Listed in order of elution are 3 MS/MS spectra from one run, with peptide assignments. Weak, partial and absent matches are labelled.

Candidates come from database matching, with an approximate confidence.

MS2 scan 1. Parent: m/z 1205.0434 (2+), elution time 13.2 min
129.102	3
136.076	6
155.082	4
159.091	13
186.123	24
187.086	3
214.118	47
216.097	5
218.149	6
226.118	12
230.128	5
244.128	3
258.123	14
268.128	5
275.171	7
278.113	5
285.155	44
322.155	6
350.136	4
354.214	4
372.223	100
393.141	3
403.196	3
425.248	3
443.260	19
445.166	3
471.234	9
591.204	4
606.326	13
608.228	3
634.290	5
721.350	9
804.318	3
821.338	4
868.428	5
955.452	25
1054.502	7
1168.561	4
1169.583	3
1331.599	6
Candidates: unassigned

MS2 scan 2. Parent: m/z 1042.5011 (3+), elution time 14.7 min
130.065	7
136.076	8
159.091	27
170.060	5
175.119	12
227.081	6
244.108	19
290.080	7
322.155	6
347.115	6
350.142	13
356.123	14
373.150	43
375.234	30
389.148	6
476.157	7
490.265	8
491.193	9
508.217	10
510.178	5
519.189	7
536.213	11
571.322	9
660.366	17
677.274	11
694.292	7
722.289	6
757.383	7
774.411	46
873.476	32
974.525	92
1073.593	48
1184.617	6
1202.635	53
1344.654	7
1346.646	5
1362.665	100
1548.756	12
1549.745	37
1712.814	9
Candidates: not identified
Seems to contain ions of: WGEYWC[Carbamidomethyl]EVTVNGLDTVR (2+), giving y1 175.12, b2 244.11, b3 373.15, y3 375.23, y4 490.27, b4 536.21, y6 660.37, b5 722.29, y7 774.41, y8 873.48, y9 974.53, y10 1073.59, y11 1202.64, y12 1362.67, y13 1548.76

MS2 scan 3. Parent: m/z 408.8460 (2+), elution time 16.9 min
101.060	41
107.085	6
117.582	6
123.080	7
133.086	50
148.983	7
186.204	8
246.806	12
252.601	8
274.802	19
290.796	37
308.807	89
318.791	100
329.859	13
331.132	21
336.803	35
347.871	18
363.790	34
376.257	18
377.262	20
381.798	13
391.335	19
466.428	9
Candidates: unassigned

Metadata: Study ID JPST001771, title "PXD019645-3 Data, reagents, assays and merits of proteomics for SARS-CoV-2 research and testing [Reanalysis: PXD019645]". Cell lysates digested, peptides fractionated into many fractions (possibly stable isotope labelled), analysed by LC-MS/MS on an Orbitrap Fusion Lumos; reanalysed with MaxQuant. The sample: material: cells. The proteins were cleaved with trypsin. Instrument used: Orbitrap Fusion Lumos.